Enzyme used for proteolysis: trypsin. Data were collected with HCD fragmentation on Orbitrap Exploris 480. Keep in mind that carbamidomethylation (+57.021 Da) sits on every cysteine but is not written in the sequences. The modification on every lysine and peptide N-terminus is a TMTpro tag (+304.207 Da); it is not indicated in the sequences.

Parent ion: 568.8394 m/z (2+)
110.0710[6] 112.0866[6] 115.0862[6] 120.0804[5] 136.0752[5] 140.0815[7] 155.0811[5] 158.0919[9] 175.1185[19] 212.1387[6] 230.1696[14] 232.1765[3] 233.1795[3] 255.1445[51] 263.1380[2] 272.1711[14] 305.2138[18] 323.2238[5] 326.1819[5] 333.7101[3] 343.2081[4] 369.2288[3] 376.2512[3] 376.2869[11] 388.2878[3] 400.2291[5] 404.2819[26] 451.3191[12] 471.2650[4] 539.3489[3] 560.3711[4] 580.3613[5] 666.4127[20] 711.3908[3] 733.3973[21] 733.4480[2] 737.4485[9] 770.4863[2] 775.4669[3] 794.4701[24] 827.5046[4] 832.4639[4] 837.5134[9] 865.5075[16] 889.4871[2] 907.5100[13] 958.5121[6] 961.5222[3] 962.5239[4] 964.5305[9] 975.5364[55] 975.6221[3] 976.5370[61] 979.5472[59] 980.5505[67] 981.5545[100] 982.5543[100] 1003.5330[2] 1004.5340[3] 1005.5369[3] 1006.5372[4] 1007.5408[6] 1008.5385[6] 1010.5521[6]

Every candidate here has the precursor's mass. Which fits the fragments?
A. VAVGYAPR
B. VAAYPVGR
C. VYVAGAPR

Answer C: VYVAGAPR. The matched b and y ions number 7 for A, 3 for B and 11 for C.

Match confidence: 0.99
Peak identities: {"112.09": "immonium R-NH3", "136.08": "immonium Y", "158.09": "y1-NH3", "175.12": "y1", "255.14": "y2-NH3", "272.17": "y2", "305.21": "tag ion", "326.18": "y3-NH3", "343.21": "y3", "376.29": "a1", "400.23": "y4", "404.28": "b1", "471.27": "y5", "539.35": "a2", "666.41": "b3", "733.40": "y7", "737.45": "b4", "794.47": "b5", "837.51": "a6", "865.51": "b6"}